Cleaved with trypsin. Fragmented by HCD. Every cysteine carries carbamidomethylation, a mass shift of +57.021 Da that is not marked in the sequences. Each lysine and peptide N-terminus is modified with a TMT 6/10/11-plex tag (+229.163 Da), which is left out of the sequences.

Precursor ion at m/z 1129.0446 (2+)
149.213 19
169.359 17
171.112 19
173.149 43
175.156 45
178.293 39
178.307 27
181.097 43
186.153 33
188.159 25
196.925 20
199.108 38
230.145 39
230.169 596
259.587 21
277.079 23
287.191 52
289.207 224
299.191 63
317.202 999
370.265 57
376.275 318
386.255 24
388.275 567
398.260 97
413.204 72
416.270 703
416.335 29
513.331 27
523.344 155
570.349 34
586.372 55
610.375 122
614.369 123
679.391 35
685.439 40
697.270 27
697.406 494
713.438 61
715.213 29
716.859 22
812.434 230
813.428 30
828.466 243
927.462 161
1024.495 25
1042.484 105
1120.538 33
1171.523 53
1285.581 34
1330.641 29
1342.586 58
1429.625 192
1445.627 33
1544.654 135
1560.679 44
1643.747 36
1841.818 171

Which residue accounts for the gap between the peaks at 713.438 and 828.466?
Delta = 115.028; match: aspartate (D) (residue mass 115.027).

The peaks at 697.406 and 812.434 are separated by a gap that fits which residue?
The gap comes to 115.028. The residue that fits is aspartate (D), residue mass 115.027.

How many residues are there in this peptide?
The peptide is 17 residues long.

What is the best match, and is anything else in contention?
#1 SVPTVDSGNEDDDSSFK (prob. 99%)

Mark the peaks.
y1: 376.275
y2: 523.344
y3: 610.375
y4: 697.406
y5: 812.434
y6: 927.462
y7: 1042.484
y8: 1171.523
y9: 1285.581
y10: 1342.586
y11: 1429.625
y12: 1544.654
y15: 1841.818
b1: 317.202
b2: 416.270
b4: 614.369
b5: 713.438
b6: 828.466
b11: 1330.641
b13: 1560.679
y4-H2O: 679.391
b2-H2O: 398.260
a1: 289.207
a2: 388.275
a4: 586.372
a5: 685.439
prec-NH3^2: 1120.538
internal PT-CO: 171.112
internal PT-H2O: 181.097
internal PT: 199.108
internal PTVD: 413.204
intact tag: 230.169